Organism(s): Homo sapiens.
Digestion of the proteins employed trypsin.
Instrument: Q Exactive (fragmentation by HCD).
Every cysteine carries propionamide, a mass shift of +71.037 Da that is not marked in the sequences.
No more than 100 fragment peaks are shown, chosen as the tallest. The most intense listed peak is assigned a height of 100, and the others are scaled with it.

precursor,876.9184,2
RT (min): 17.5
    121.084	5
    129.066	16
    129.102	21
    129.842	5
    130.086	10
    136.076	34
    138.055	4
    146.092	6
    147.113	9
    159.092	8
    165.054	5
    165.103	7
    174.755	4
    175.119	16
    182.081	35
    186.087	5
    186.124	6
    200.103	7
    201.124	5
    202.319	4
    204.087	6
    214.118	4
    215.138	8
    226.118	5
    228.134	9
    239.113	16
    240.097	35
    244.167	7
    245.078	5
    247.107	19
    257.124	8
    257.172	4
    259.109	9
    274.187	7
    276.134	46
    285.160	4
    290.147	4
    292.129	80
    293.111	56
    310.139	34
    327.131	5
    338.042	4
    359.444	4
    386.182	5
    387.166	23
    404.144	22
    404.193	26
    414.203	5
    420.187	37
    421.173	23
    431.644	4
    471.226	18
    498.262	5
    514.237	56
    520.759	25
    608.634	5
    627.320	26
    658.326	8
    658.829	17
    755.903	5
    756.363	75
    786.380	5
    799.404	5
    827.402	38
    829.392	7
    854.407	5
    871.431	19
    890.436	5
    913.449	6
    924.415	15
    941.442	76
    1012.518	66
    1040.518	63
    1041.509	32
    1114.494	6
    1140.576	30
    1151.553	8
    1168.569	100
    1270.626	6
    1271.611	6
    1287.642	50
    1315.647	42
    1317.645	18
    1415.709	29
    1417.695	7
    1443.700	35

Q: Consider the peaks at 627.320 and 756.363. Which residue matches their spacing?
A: The two peaks differ by 129.043; this matches glutamate (E), residue mass 129.043.

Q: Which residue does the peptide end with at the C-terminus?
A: Y = tyrosine.

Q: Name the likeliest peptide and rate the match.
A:
  RQNDLEANVQFQQY (99%)

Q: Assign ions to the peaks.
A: 182.081: y1, 310.139: y2, 514.237: b4, 627.320: b5, 756.363: b6, 827.402: b7, 414.203: b7^2, 941.442: b8, 471.226: b8^2, 1040.518: b9, 520.759: b9^2, 1168.569: b10, 1315.647: b11, 658.326: b11^2, 1443.700: b12, 786.380: b13^2, 292.129: y2-H2O, 293.111: y2-NH3, 420.187: y3-H2O, 421.173: y3-NH3, 924.415: b8-NH3, 1151.553: b10-NH3, 257.172: a2, 799.404: a7, 913.449: a8, 1012.518: a9, 1140.576: a10, 1287.642: a11, 1415.709: a12, 186.087: int. AN, 186.124: int. NV-CO, 214.118: int. NV, 228.134: int. VQ, 257.124: int. QQ, 276.134: int. QF, 404.193: int. QFQ, 136.076: imm Y

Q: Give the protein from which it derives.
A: Spectrin alpha chain, erythrocytic 1 (SPTA1, P02549), residues 891 to 904.